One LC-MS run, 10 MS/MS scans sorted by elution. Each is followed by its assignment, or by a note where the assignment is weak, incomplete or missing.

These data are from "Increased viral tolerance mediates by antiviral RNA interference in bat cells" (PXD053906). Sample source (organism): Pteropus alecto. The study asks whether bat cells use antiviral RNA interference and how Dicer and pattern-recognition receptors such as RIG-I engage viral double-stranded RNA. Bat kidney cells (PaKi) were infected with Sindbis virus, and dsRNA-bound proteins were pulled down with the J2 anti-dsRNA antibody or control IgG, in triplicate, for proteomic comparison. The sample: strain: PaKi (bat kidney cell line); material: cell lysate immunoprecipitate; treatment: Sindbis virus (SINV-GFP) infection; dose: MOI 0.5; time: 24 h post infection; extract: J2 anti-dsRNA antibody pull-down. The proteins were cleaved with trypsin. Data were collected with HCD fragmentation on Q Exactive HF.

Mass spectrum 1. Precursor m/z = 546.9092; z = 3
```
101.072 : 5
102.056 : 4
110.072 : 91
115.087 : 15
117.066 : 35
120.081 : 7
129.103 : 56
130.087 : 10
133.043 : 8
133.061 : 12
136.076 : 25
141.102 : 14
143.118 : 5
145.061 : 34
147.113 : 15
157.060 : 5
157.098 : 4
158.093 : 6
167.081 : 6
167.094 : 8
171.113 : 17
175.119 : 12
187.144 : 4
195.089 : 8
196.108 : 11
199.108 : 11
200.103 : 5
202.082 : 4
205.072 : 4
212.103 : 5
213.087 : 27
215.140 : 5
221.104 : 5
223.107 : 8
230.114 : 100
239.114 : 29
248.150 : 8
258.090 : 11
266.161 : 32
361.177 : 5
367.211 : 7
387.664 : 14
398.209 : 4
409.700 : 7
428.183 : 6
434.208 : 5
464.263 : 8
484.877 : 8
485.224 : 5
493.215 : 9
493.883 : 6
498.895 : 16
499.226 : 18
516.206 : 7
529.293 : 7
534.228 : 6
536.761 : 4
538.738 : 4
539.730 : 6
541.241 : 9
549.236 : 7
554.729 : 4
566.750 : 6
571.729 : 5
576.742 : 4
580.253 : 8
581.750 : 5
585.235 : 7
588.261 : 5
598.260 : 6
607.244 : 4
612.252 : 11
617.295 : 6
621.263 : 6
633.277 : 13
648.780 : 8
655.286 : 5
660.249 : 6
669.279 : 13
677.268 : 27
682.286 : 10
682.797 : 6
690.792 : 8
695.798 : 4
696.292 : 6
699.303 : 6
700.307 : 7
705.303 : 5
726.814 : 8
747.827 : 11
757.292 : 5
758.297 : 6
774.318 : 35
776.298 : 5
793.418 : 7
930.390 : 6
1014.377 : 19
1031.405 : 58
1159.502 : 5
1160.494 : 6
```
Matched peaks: no assignments
Proposed peptide: none found

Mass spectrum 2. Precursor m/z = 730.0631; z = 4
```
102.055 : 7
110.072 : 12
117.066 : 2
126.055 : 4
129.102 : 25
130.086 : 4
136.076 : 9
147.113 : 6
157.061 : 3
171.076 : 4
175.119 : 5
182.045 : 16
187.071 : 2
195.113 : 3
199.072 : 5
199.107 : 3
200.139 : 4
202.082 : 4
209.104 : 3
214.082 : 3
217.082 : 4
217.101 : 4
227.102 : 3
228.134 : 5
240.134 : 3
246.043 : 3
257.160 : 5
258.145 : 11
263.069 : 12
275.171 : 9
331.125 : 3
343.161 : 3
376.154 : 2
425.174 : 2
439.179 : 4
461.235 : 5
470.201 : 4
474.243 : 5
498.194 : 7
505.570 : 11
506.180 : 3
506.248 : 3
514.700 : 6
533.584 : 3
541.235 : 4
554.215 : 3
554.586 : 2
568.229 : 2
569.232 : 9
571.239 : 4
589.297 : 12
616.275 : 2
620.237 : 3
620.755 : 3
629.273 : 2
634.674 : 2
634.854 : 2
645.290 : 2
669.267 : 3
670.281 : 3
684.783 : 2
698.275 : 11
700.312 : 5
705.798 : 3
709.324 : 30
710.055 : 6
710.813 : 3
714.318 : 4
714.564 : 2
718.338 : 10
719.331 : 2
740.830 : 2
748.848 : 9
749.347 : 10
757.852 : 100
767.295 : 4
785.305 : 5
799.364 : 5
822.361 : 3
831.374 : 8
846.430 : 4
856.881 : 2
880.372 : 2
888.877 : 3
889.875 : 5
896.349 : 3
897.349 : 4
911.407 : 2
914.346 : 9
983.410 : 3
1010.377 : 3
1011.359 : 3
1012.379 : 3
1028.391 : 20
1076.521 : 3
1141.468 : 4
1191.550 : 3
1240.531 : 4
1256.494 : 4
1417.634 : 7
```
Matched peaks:
imm E: 102.055
imm H: 110.072
a2: 117.066
y1-H2O: 129.102
y1-NH3: 130.086
y1: 147.113
internal-EG: 187.071
internal-PP: 195.113
internal-SE-H2O: 199.072
internal-PE-CO: 199.107
internal-NL-CO: 200.139
internal-HA: 209.104
b3-H2O: 214.082
internal-SE: 217.082
internal-PE: 227.102
internal-NL: 228.134
y2-H2O: 257.160
y2-NH3: 258.145
internal-DM[+15.9949]: 263.069
y2: 275.171
internal-SEN: 331.125
internal-NLD: 343.161
internal-LDM[+15.9949]: 376.154
internal-SEHA: 425.174
internal-PPED: 439.179
y4: 461.235
a5: 470.201
y9^2: 474.243
b5: 498.194
y14^3: 505.570
b10-NH3^2: 506.180
b10^2: 514.700
a6: 541.235
y15^3: 554.586
b6: 569.232
b11^2: 571.239
y6: 589.297
b12-NH3^2: 620.237
internal-PPEDET: 669.267
a7: 670.281
b7: 698.275
y13-H2O^2: 700.312
y13^2: 709.324
y7: 718.338
y14-H2O^2: 748.848
y14-H2O^2 iso1: 749.347
y14^2: 757.852
b8-H2O: 767.295
b8: 785.305
y15-H2O^2: 822.361
y15^2: 831.374
y8: 846.430
y16-CH4SO^2: 856.881
y16-NH3^2: 880.372
y16^2: 888.877
b9: 914.346
b10-H2O: 1010.377
b10-NH3: 1011.359
b10: 1028.391
y10: 1076.521
b11: 1141.468
y11: 1191.550
b12: 1256.494
y13: 1417.634
Proposed peptide: GSSEHAESENLDM[+15.9949]PPEDETKEGAGEQK, 99%

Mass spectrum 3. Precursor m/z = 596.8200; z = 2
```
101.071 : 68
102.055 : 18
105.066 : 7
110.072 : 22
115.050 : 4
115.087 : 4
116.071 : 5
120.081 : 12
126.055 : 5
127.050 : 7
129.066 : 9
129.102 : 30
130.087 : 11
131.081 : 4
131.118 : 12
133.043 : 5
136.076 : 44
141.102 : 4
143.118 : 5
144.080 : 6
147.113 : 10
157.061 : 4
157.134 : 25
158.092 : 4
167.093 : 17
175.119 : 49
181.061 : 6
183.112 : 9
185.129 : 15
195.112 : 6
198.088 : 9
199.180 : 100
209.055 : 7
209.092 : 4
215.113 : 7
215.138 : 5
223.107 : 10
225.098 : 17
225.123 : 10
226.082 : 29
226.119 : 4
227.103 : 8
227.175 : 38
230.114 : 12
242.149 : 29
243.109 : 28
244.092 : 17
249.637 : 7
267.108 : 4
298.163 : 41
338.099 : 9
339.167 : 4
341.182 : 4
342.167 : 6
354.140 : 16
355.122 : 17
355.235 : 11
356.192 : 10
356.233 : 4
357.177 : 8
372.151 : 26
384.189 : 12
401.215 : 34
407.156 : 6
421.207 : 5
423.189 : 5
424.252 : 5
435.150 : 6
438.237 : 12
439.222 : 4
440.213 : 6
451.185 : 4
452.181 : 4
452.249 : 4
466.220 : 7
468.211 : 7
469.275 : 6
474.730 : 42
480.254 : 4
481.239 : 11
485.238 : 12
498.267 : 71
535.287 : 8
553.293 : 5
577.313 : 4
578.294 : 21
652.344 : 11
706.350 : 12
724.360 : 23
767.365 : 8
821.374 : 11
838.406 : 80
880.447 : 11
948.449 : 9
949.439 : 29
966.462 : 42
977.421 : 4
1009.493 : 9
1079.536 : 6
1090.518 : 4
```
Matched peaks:
imm Q: 101.071
imm E: 102.055
y1-NH3: 158.092
y1: 175.119
internal-PP: 195.112
a2: 199.180
internal-EP-H2O: 209.092
internal-QN-CO: 215.113
internal-NE-H2O: 226.082
internal-EP: 227.103
b2: 227.175
internal-LQ: 242.149
internal-QN: 243.109
internal-NE: 244.092
y5^2: 298.163
internal-QNE-H2O: 354.140
b3: 355.235
internal-LQN: 356.192
internal-QNE: 372.151
y3-NH3: 384.189
y3: 401.215
internal-EPPP: 421.207
b4-NH3: 452.249
b4: 469.275
y8-H2O^2: 474.730
y4-H2O: 480.254
y4-NH3: 481.239
internal-LQNE: 485.238
y4: 498.267
y5-H2O: 577.313
y5-NH3: 578.294
y6-H2O: 706.350
y6: 724.360
y7-NH3: 821.374
y7: 838.406
y8-H2O: 948.449
y8-NH3: 949.439
y8: 966.462
Proposed peptide: ILQNEPPPER, 99%

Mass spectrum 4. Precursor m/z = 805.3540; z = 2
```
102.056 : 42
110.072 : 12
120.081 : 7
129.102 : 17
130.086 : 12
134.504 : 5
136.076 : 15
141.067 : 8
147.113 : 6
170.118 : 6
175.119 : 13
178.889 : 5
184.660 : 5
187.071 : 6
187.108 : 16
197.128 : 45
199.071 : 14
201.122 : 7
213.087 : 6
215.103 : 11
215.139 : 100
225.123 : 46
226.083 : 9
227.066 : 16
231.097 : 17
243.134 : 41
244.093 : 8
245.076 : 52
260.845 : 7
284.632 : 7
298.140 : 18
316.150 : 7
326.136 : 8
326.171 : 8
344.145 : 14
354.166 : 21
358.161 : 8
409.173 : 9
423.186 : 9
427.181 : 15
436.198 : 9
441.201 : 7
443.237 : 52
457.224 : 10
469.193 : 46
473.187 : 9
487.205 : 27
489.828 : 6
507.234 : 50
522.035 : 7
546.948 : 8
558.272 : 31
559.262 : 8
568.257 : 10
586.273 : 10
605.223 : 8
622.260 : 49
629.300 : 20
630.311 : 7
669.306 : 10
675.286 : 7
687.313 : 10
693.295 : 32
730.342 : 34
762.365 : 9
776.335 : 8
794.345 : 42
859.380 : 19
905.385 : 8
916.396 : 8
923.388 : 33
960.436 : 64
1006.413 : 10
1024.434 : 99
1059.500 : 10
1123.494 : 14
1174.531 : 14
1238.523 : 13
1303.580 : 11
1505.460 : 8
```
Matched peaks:
a1: 102.056
y1: 175.119
internal-AD: 187.071
internal-DV-CO: 187.108
internal-VT: 201.122
internal-TE-H2O: 213.087
internal-DV: 215.103
a2: 215.139
b2-H2O: 225.123
internal-ED-H2O: 227.066
internal-TE: 231.097
b2: 243.134
internal-ED: 245.076
internal-DVT-H2O: 298.140
internal-DVT: 316.150
internal-EDV-H2O: 326.136
internal-EDV: 344.145
b3-H2O: 354.166
internal-LED: 358.161
y3: 436.198
y4-CH4SO: 443.237
b4-H2O: 469.193
b4: 487.205
y4: 507.234
b5-H2O: 568.257
b5: 586.273
y5-NH3: 605.223
y5: 622.260
y6-CH4SO: 629.300
b6-H2O: 669.306
y6-H2O: 675.286
b6: 687.313
y6: 693.295
y7-CH4SO: 730.342
y7-H2O: 776.335
y7: 794.345
y8-H2O: 905.385
y8: 923.388
y9-CH4SO: 960.436
y9-H2O: 1006.413
y9: 1024.434
y10-CH4SO: 1059.500
y10: 1123.494
y11-CH4SO: 1174.531
y11: 1238.523
y12-CH4SO: 1303.580
Proposed peptide: ELEDVTETADAM[+15.9949]NR, 99%

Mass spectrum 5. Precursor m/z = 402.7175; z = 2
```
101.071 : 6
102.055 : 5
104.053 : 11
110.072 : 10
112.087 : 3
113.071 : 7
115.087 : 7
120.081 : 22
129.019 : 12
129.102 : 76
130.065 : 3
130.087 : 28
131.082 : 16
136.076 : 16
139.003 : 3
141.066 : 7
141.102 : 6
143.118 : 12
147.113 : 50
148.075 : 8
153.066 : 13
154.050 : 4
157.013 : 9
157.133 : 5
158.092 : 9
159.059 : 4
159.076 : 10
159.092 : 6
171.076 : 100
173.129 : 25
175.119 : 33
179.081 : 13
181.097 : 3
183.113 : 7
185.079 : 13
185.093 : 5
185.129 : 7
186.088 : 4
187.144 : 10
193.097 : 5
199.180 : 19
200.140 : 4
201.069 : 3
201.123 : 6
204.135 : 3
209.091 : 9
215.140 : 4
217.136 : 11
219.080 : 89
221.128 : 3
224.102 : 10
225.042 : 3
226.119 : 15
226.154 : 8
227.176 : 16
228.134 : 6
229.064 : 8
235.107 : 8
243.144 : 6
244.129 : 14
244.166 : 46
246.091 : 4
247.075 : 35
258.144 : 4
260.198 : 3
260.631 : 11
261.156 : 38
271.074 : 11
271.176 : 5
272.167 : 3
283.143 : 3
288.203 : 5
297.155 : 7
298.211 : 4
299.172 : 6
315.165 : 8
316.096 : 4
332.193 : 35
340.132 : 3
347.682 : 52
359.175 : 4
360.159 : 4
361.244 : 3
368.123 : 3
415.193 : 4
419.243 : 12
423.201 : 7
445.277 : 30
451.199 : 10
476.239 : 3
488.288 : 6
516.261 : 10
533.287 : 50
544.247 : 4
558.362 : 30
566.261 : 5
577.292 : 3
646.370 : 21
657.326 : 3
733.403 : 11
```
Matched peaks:
imm M: 104.053
y1-H2O: 129.102
y1-NH3: 130.087
y1: 147.113
a2: 219.080
b2-H2O: 229.064
y2-H2O: 243.144
y2-NH3: 244.129
b2: 247.075
y2: 261.156
internal-LLA: 298.211
internal-LAN: 299.172
y3-NH3: 315.165
y3: 332.193
b3: 360.159
y4: 445.277
y5: 558.362
Proposed peptide: DMLLANK, 80% / none of these, 20%

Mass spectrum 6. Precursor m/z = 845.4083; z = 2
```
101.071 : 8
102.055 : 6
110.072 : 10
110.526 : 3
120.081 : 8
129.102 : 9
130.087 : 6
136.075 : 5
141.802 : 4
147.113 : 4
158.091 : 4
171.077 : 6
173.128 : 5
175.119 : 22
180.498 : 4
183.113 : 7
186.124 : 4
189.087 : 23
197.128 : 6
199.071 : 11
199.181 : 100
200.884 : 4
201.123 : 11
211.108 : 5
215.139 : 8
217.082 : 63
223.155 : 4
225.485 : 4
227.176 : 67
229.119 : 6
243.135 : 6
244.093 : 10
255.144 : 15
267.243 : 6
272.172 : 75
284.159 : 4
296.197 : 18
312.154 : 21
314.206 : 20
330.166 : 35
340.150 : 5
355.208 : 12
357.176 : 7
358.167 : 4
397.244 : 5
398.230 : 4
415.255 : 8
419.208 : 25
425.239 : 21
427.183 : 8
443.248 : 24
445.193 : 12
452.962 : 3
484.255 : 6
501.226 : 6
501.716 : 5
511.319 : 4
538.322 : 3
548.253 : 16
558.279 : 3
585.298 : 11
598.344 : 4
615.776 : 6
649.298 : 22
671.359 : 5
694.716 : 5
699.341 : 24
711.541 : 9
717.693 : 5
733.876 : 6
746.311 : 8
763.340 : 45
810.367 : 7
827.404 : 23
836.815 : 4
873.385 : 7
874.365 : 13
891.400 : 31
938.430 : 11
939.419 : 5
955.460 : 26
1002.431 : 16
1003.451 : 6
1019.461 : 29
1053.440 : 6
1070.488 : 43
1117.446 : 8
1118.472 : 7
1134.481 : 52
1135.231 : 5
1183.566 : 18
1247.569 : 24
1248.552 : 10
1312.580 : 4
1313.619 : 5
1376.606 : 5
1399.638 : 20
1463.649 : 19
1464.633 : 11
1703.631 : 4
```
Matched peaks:
imm Q: 101.071
imm E: 102.055
y1-NH3: 158.091
internal-LS-CO: 173.128
y1: 175.119
internal-LS-H2O: 183.113
internal-SE-CO: 189.087
internal-SE-H2O: 199.071
a2: 199.181
internal-LS: 201.123
internal-EL-CO: 215.139
internal-SE: 217.082
b2: 227.176
internal-LD: 229.119
internal-EL: 243.135
internal-DQ: 244.093
y2-NH3: 255.144
y2: 272.172
b3-H2O: 296.197
internal-LSE-H2O: 312.154
b3: 314.206
internal-LSE: 330.166
y3-CH4SO: 355.208
internal-LDQ: 357.176
a4: 415.255
y3: 419.208
b4-H2O: 425.239
b4: 443.248
internal-SELD: 445.193
y4-CH4SO: 484.255
y8-H2O^2: 501.226
y8-NH3^2: 501.716
b5-H2O: 538.322
y4: 548.253
y5-CH4SO: 585.298
y10-NH3^2: 615.776
y5: 649.298
b6: 671.359
y6-CH4SO: 699.341
y6-NH3: 746.311
y6: 763.340
y7-CH4SO: 827.404
y7-H2O: 873.385
y7-NH3: 874.365
y7: 891.400
y8-CH4SO: 955.460
y8-NH3: 1002.431
y8: 1019.461
y9-CH4SO: 1070.488
y9-NH3: 1117.446
y9: 1134.481
y10-CH4SO: 1183.566
y10: 1247.569
y11: 1376.606
y12-CH4SO: 1399.638
y12: 1463.649
Proposed peptide: LLSELDQQNTEM[+15.9949]PR, 99%

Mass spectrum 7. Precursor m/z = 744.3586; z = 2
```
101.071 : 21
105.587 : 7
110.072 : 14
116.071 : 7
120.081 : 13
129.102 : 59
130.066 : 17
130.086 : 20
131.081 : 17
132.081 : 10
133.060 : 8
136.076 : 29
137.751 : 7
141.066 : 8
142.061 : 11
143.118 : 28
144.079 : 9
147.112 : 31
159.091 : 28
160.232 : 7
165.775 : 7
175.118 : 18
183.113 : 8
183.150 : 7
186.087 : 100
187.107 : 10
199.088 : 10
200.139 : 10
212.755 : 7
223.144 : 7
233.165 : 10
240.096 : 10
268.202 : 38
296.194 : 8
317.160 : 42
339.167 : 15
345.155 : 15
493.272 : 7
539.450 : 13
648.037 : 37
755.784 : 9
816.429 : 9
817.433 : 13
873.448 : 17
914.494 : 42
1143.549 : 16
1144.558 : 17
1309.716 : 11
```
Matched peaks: no assignments
Proposed peptide: unidentified

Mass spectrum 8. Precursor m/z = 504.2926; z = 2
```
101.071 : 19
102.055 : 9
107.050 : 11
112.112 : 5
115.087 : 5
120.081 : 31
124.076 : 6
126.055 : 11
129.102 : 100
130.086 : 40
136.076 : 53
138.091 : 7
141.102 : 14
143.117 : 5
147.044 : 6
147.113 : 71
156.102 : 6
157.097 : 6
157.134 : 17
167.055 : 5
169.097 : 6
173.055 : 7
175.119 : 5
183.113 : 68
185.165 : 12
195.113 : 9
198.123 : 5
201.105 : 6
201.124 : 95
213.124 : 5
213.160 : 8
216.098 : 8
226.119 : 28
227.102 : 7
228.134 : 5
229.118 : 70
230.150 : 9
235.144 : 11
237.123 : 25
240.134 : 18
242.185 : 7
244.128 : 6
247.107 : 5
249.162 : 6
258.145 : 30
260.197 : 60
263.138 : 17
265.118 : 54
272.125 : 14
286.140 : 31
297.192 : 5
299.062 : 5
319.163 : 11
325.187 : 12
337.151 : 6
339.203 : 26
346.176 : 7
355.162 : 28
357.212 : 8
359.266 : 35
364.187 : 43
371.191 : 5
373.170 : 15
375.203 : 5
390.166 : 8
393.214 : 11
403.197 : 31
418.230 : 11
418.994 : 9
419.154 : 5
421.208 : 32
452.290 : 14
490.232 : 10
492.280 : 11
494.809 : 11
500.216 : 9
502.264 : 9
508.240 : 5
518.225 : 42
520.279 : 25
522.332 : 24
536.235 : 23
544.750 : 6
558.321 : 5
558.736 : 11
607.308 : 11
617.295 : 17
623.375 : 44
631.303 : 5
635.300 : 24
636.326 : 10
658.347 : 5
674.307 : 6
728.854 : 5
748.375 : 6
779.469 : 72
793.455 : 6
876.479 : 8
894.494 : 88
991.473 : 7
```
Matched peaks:
y1-H2O: 129.102
y1-NH3: 130.086
imm Y: 136.076
y1: 147.113
a2: 201.124
b2: 229.118
y2-H2O: 242.185
a3: 258.145
y2: 260.197
internal-DGV: 272.125
b3: 286.140
internal-VTY-H2O: 346.176
y3: 359.266
internal-VTY: 364.187
internal-DGVT: 373.170
internal-GVTY: 421.208
y4: 522.332
y5: 623.375
b6-H2O: 631.303
y7: 779.469
y8-H2O: 876.479
y8: 894.494
Proposed peptide: IDGVTYVIK, 99%

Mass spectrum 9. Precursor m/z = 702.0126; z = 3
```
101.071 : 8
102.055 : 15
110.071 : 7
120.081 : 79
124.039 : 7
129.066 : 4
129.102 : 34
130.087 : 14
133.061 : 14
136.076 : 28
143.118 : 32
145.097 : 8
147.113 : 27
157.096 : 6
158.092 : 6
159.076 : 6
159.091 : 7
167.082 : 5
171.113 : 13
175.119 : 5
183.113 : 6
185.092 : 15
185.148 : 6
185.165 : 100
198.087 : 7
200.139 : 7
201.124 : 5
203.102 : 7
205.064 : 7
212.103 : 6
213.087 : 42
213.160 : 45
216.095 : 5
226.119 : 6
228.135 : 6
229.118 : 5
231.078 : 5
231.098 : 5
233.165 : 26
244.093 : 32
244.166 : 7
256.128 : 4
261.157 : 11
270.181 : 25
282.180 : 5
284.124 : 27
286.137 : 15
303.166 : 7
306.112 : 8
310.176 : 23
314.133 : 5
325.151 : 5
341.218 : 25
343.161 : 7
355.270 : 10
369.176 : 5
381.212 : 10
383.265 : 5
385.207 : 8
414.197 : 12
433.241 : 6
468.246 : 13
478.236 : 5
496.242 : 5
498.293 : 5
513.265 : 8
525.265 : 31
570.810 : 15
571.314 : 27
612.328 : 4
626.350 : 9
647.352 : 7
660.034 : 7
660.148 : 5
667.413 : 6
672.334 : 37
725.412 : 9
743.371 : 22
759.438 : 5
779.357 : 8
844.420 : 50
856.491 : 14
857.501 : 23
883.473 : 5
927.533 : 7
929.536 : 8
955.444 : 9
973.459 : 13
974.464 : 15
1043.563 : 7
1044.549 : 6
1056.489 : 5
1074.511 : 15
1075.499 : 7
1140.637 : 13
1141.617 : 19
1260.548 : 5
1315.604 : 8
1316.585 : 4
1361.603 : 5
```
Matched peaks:
imm Q: 101.071
imm E: 102.055
imm F: 120.081
y1-H2O: 129.102
y1-NH3: 130.087
imm Y: 136.076
internal-GL-CO: 143.118
y1: 147.113
internal-VG: 157.096
internal-TG: 159.076
internal-GL: 171.113
internal-VT-H2O: 183.113
a2: 185.165
internal-QV-CO: 200.139
internal-VT: 201.124
internal-TE-CO: 203.102
internal-GM[+15.9949]: 205.064
internal-TE-H2O: 213.087
b2: 213.160
internal-QV: 228.135
internal-LD: 229.118
internal-TE: 231.098
internal-DQ: 244.093
b3: 270.181
internal-GLD: 286.137
internal-TGM[+15.9949]: 306.112
y2: 310.176
internal-DQV: 343.161
a4: 355.270
y3: 381.212
b4: 383.265
internal-VGLD: 385.207
y8-NH3^2: 414.197
y4: 468.246
b5: 498.293
y5: 525.265
b6: 626.350
y6: 672.334
b7: 725.412
y7: 743.371
y8: 844.420
y9-H2O: 955.444
y9: 973.459
y9 iso1: 974.464
y10-H2O: 1056.489
y10: 1074.511
y12-H2O: 1260.548
y13-H2O: 1361.603
Proposed peptide: IVGLDQVTGM[+15.9949]TETAFGSAYK, 99%

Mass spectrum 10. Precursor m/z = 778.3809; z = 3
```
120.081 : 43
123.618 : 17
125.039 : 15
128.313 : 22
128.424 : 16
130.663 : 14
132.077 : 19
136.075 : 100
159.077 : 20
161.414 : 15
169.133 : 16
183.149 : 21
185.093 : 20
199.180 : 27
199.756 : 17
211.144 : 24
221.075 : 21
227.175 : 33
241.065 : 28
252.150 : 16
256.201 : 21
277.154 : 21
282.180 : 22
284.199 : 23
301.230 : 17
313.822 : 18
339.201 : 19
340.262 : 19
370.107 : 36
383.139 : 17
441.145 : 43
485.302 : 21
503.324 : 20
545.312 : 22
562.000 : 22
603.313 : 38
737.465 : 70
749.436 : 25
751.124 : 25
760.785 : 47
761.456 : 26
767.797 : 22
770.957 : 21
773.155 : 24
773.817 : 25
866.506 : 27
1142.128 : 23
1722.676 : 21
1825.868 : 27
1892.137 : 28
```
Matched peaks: no assignments
Proposed peptide: no peptide assigned